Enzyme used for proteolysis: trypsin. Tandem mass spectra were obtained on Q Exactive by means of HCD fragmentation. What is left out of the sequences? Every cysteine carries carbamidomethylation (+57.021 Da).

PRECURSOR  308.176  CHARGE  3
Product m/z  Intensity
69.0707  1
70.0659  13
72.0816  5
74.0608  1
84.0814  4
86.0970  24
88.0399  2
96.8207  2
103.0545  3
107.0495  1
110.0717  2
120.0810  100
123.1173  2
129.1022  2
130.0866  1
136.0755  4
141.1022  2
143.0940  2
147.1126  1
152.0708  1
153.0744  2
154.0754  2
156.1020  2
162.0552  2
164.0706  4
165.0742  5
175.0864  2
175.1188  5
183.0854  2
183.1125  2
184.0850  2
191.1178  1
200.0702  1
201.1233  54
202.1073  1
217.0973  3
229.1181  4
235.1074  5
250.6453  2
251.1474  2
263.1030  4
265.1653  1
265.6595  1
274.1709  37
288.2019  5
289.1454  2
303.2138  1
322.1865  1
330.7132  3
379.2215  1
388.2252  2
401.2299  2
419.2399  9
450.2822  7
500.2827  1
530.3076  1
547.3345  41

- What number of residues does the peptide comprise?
  Residues: 7.

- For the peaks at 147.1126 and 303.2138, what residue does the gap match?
  The residue mass of arginine (R) is 156.1011, which matches the gap of 156.1012.

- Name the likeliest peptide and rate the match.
    FDIPFRK (prob. 0.99)

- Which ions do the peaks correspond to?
  * 70.07 = P immonium
* 74.06 = y1^2
* 84.08 = K-17 immonium
* 86.10 = L/I immonium
* 88.04 = D immonium
* 120.08 = F immonium
* 129.10 = y1-18
* 130.09 = y1-17
* 147.11 = y1
* 201.12 = DI-28 internal
* 229.12 = DI internal
* 235.11 = a2
* 263.10 = b2
* 265.66 = y4-17^2
* 274.17 = y4^2
* 303.21 = y2
* 330.71 = y5^2
* 379.22 = y6-18^2
* 388.23 = y6^2
* 401.23 = PFR internal
* 450.28 = y3
* 530.31 = y4-17
* 547.33 = y4

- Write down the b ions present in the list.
  b2.

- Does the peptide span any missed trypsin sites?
  Yes, 1; the enzyme did not cut after R6.

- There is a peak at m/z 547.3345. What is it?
  m/z 547.3345 is labelled y4, which refers to the last 4 residues (PFRK), charge 1+.

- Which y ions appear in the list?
  y1, y2, y3, y4, y5 and y6.